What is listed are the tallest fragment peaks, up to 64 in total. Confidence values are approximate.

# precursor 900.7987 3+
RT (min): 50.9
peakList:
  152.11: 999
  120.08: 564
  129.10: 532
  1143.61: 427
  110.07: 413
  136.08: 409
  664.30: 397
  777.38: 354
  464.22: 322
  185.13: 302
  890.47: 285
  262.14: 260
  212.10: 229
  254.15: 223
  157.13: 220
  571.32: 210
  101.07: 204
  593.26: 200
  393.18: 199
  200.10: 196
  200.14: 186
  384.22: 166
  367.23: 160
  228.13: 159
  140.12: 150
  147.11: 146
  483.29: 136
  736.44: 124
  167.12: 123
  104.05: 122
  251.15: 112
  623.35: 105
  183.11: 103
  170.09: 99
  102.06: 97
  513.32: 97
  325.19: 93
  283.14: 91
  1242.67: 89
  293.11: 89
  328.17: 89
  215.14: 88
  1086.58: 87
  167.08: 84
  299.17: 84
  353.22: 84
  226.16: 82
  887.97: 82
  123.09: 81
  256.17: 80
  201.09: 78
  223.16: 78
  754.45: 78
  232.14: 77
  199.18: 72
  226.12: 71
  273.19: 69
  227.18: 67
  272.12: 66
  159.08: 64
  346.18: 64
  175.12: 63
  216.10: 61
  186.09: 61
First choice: AIAQVGTISANSDETVGK[+68.0262]LIAEAMDK (confidence 0.99)
PTMs: crotonylation on K18
Formula: C115H194N30O42S
Share of listed intensity explained: 49%
Marked peaks: 101.07 is Q immonium, 102.06 is E immonium, 104.05 is M immonium, 129.10 is y1-H2O, 147.11 is y1, 157.13 is a2, 167.12 is b2-H2O, 185.13 is b2, 256.17 is b3, 262.14 is y2, 272.12 is int(AEA), 299.17 is int(AQV), 353.22 is int(VGK[+68.0262]), 367.23 is int(GK[+68.0262]L), 384.22 is b4, 393.18 is y3, 464.22 is y4, 483.29 is b5, 593.26 is y5, 623.35 is b7-H2O, 664.30 is y6, 736.44 is b8-H2O, 754.45 is b8, 777.38 is y7, 890.47 is y8, 1086.58 is y9, 1143.61 is y10, 1242.67 is y11

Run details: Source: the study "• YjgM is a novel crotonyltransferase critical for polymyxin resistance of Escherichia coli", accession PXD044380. Origin (species): Escherichia coli. Sample details: material: whole-cell protein; genotype: wild type; extract: crotonyl-lysine peptide enrichment. Digestion protease: trypsin. Instrument = Q Exactive; fragmentation = HCD.